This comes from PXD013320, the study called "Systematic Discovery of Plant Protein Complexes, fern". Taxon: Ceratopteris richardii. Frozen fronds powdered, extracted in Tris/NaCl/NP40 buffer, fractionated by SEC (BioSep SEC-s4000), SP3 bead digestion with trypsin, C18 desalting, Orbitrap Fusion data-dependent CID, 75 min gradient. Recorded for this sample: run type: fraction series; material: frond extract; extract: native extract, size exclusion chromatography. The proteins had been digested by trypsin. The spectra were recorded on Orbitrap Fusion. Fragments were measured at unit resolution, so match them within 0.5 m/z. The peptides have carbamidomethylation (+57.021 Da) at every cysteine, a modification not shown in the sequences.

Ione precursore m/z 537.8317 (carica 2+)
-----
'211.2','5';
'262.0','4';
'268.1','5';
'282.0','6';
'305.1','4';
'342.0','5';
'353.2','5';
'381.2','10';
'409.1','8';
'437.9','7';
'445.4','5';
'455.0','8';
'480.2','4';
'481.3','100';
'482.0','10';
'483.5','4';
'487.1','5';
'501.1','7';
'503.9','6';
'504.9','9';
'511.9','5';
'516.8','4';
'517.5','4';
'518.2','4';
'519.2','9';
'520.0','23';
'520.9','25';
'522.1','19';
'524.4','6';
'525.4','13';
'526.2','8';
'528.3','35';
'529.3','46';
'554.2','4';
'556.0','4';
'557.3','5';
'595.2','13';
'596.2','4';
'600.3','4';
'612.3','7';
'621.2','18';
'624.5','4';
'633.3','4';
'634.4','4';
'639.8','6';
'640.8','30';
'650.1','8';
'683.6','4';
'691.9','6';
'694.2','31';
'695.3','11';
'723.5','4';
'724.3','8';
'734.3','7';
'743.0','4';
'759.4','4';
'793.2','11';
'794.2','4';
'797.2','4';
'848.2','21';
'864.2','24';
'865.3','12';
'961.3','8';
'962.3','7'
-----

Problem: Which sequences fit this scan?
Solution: LPAVVATLYK
Reliability: 0.99

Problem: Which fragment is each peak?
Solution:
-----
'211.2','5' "?";
'262.0','4' "?";
'268.1','5' "?";
'282.0','6' "b3";
'305.1','4' "?";
'342.0','5' "?";
'353.2','5' "a4";
'381.2','10' "b4";
'409.1','8' "?";
'437.9','7' "?";
'445.4','5' "?";
'455.0','8' "?";
'480.2','4' "b5";
'481.3','100' "y9++";
'482.0','10' "?";
'483.5','4' "?";
'487.1','5' "?";
'501.1','7' "?";
'503.9','6' "?";
'504.9','9' "?";
'511.9','5' "?";
'516.8','4' "?";
'517.5','4' "?";
'518.2','4' "?";
'519.2','9' "?";
'520.0','23' "?";
'520.9','25' "?";
'522.1','19' "?";
'524.4','6' "?";
'525.4','13' "?";
'526.2','8' "?";
'528.3','35' "parent-H2O++";
'529.3','46' "?";
'554.2','4' "?";
'556.0','4' "?";
'557.3','5' "?";
'595.2','13' "y5";
'596.2','4' "y5 isotope";
'600.3','4' "?";
'612.3','7' "?";
'621.2','18' "?";
'624.5','4' "?";
'633.3','4' "?";
'634.4','4' "?";
'639.8','6' "?";
'640.8','30' "?";
'650.1','8' "?";
'683.6','4' "?";
'691.9','6' "?";
'694.2','31' "y6";
'695.3','11' "y6 isotope";
'723.5','4' "?";
'724.3','8' "?";
'734.3','7' "?";
'743.0','4' "?";
'759.4','4' "?";
'793.2','11' "y7";
'794.2','4' "y7 isotope";
'797.2','4' "?";
'848.2','21' "?";
'864.2','24' "y8";
'865.3','12' "y8 isotope";
'961.3','8' "y9";
'962.3','7' "?"
-----

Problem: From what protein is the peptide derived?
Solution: Dual specificity protein phosphatase 4 (KP509_28G036700, A0A8T2RDT7), residues 204 to 213.

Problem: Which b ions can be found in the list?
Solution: b3, b4 and b5.

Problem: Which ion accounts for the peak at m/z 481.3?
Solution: That peak, m/z 481.3, is y9++: the last 9 residues (PAVVATLYK), charge 2+.

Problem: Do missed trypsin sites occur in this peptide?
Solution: It has none.